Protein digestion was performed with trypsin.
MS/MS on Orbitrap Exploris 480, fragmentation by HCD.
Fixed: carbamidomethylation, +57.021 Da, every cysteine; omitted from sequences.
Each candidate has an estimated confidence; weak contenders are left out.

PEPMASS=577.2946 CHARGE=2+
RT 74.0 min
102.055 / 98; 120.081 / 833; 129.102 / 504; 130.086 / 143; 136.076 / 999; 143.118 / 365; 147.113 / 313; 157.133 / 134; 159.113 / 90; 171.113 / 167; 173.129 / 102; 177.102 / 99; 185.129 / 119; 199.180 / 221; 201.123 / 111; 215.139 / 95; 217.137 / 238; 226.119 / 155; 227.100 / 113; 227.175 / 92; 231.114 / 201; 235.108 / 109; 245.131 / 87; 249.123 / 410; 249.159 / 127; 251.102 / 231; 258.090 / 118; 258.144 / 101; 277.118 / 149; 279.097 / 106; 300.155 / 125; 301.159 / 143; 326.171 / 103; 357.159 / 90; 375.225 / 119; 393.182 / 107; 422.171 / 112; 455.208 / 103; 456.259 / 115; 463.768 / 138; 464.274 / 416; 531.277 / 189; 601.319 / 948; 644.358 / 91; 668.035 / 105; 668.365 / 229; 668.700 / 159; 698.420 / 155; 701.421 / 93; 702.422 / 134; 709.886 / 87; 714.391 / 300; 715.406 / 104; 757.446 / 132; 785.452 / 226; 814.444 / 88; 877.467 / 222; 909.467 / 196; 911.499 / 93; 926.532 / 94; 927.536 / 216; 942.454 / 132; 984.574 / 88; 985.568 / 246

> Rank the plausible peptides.
#1 EFYLPEVEK - 99%

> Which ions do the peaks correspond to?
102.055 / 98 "a1"; 120.081 / 833 "Imm-F"; 129.102 / 504 "y1-18"; 130.086 / 143 "y1-17"; 136.076 / 999 "Imm-Y"; 143.118 / 365 "unknown"; 147.113 / 313 "y1"; 157.133 / 134 "unknown"; 159.113 / 90 "unknown"; 171.113 / 167 "unknown"; 173.129 / 102 "unknown"; 177.102 / 99 "unknown"; 185.129 / 119 "unknown"; 199.180 / 221 "unknown"; 201.123 / 111 "unknown"; 215.139 / 95 "unknown"; 217.137 / 238 "unknown"; 226.119 / 155 "unknown"; 227.100 / 113 "unknown"; 227.175 / 92 "unknown"; 231.114 / 201 "unknown"; 235.108 / 109 "unknown"; 245.131 / 87 "unknown"; 249.123 / 410 "a2"; 249.159 / 127 "unknown"; 251.102 / 231 "unknown"; 258.090 / 118 "unknown"; 258.144 / 101 "y2-18"; 277.118 / 149 "b2"; 279.097 / 106 "unknown"; 300.155 / 125 "unknown"; 301.159 / 143 "unknown"; 326.171 / 103 "internal PEV"; 357.159 / 90 "unknown"; 375.225 / 119 "y3"; 393.182 / 107 "unknown"; 422.171 / 112 "b3-18"; 455.208 / 103 "unknown"; 456.259 / 115 "unknown"; 463.768 / 138 "unknown"; 464.274 / 416 "unknown"; 531.277 / 189 "unknown"; 601.319 / 948 "y5"; 644.358 / 91 "unknown"; 668.035 / 105 "unknown"; 668.365 / 229 "unknown"; 668.700 / 159 "unknown"; 698.420 / 155 "unknown"; 701.421 / 93 "unknown"; 702.422 / 134 "unknown"; 709.886 / 87 "unknown"; 714.391 / 300 "unknown"; 715.406 / 104 "unknown"; 757.446 / 132 "unknown"; 785.452 / 226 "unknown"; 814.444 / 88 "unknown"; 877.467 / 222 "y7"; 909.467 / 196 "unknown"; 911.499 / 93 "unknown"; 926.532 / 94 "unknown"; 927.536 / 216 "unknown"; 942.454 / 132 "unknown"; 984.574 / 88 "unknown"; 985.568 / 246 "unknown"

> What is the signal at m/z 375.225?
That peak, m/z 375.225, is y3: the last 3 residues (VEK), charge 1+.

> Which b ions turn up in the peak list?
b2.

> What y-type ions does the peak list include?
y1, y3, y5 and y7.

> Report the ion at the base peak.
At m/z 136.076: Imm-Y, corresponding to the immonium ion of tyrosine.